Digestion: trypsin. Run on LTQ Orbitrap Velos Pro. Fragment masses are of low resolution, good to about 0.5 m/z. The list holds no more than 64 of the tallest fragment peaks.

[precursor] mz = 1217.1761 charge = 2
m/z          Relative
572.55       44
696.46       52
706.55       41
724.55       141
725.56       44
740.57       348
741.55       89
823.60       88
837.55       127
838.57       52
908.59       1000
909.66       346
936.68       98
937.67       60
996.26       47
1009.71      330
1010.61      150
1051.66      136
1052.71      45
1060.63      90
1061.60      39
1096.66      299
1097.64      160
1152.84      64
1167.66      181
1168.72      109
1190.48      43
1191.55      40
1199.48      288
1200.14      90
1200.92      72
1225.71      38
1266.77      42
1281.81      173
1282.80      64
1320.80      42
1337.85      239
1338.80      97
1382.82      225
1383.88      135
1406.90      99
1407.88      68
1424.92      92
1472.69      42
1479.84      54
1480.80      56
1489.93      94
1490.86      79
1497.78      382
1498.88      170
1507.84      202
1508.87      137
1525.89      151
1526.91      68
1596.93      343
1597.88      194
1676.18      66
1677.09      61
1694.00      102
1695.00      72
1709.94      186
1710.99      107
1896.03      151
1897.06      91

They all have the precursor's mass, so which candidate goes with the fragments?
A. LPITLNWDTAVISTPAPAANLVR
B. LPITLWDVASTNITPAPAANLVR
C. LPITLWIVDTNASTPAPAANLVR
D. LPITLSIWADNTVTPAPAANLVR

Answer: C

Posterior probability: 99%
Peak annotations: 908.59 is y9, 1497.78 is y15, 740.57 is y7, 909.66 is y9+i, 1596.93 is y16, 1009.71 is y10, 1096.66 is y11, 1337.85 is b12, 1382.82 is y14, 1507.84 is b14-H2O, 1597.88 is y16+i, 1709.94 is y17, 1167.66 is y12, 1281.81 is y13, 1498.88 is y15+i, 1097.64 is y11+i, 1525.89 is b14, 1896.03 is y18, 1010.61 is y10+i, 724.55 is b6, 1051.66 is b9, 1383.88 is y14+i, 837.55 is b7, 1168.72 is y12+i, 1710.99 is y17+i, 1694.00 is b16, 1406.90 is b13-H2O, 936.68 is b8, 1338.80 is b12+i, 1424.92 is b13, 1897.06 is y18+i, 741.55 is y7+i, 1695.00 is b16+i, 1526.91 is b14+i, 1152.84 is b10, 1282.80 is y13+i, 937.67 is b8+i, 1480.80 is y15-NH3, 1479.84 is y15-H2O, 696.46 is a6, 838.57 is b7+i, 996.26 is y19-H2O²⁺, 1052.71 is b9+i, 572.55 is y5, 725.56 is b6+i, 1266.77 is b11, 1320.80 is b12-NH3, 706.55 is b6-H2O